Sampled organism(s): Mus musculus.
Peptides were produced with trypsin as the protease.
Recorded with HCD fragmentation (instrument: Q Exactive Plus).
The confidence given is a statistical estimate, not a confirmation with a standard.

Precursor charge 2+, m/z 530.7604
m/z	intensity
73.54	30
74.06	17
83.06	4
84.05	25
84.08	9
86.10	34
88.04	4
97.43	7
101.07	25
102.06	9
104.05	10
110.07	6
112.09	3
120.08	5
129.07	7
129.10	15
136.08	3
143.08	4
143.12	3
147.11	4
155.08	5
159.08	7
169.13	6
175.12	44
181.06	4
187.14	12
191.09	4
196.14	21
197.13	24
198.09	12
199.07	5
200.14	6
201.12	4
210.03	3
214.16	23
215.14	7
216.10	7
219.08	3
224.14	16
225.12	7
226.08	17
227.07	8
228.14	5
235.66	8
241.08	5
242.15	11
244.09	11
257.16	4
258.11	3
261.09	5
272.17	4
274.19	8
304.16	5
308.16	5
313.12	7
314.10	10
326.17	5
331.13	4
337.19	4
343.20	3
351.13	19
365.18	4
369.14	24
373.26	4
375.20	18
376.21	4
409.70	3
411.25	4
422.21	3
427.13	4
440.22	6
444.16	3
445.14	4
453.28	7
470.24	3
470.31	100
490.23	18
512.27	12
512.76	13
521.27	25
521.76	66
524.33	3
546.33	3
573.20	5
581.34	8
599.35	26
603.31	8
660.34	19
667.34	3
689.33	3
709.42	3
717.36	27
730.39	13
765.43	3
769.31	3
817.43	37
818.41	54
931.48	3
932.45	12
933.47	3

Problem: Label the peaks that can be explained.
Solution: 175.12 = y1; 274.19 = y2; 373.26 = y3; 470.31 = y4; 235.66 = y4²⁺; 599.35 = y5; 730.39 = y6; 817.43 = y7; 932.45 = y8; 244.09 = b2; 331.13 = b3; 257.16 = y2-NH3; 453.28 = y4-NH3; 581.34 = y5-H2O; 226.08 = b2-H2O; 227.07 = b2-NH3; 313.12 = b3-H2O; 314.10 = b3-NH3; 444.16 = b4-H2O; 445.14 = b4-NH3; 573.20 = b5-H2O; 769.31 = b7-H2O; 101.07 = a1; 216.10 = a2; 521.76 = precursor-H2O²⁺; 308.16 = EPV-H2O internal; 326.17 = EPV internal; 84.05 = E-H2O immonium; 88.04 = D immonium; 102.06 = E immonium; 104.05 = M immonium; 112.09 = R-NH3 immonium

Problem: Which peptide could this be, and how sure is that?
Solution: QDSMEPVVR
Assignment confidence: 0.99
Could also be: -

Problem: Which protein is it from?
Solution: Isoform 3 of TSC22 domain family protein 3 (Tsc22d3, Q9Z2S7-3), residues 69 to 77 (not unique: other genes encoding it, 1).

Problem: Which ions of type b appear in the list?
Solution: b2 and b3.